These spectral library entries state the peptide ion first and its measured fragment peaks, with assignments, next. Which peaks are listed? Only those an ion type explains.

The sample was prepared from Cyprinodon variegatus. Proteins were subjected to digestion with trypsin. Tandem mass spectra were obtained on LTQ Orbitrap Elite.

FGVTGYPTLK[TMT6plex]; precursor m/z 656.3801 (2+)
  120.081	218 immonium F
  136.076	331 immonium Y
  159.076	46 int(TG)
  171.113	68 int(PT-CO)
  199.108	49 int(PT)
  201.124	81 int(VT)
  205.097	251 b2+
  230.170	354 tag ion
  240.134	86 int(GVT-H2O)
  258.145	155 int(GVT)
  315.167	50 int(GVTG)
  376.276	379 y1+
  462.234	49 b5+
  489.360	267 y2+
  590.408	327 y3+
  669.450	43 y4-H2O+
  687.460	1000 y4+
  850.522	58 y5+
  907.542	50 y6+
  1008.589	46 y7+
Confidence in the match: 0.99

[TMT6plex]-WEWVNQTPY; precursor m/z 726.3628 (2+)
  159.092	123 immonium W
  230.170	405 tag ion
  279.134	680 y2+
  416.249	292 b1+
  517.295	128 a2+
  545.291	1000 b2+
  703.379	401 a3+
  731.372	709 b3+
  830.436	263 b4+
  944.477	243 b5+
Confidence in the match: 0.98

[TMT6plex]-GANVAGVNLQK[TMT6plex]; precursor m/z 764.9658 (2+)
  230.170	1000 tag ion
  287.192	147 b1+
  330.234	148 a2+
  358.229	142 b2+
  376.275	285 y1+
  444.277	146 y6++
  472.271	560 b3+
  504.335	213 y2+
  543.345	240 a4+
  571.340	459 b4+
  617.419	106 y3+
  642.377	291 b5+
  699.399	506 b6+
  731.459	134 y4+
  770.472	156 a7+
  798.467	232 b7+
  887.551	104 y6+
  912.513	250 b8+
  958.579	107 y7+
  997.595	85 a9+
  1025.587	93 b9+
Confidence in the match: 0.99

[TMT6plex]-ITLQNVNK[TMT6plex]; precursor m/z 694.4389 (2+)
  230.170	1000 tag ion
  315.259	243 a1+
  343.254	213 b1+
  376.276	132 y1+
  416.306	42 a2+
  426.291	41 b2-H2O+
  444.302	203 b2+
  490.319	152 y2+
  557.385	143 b3+
  589.390	80 y3+
  685.444	104 b4+
  703.430	91 y4+
  799.488	166 b5+
  831.487	97 y5+
  870.558	51 a6+
  898.553	41 b6+
  944.570	39 y6+
  1045.615	126 y7+
  1387.868	250 parent+
Confidence in the match: 0.99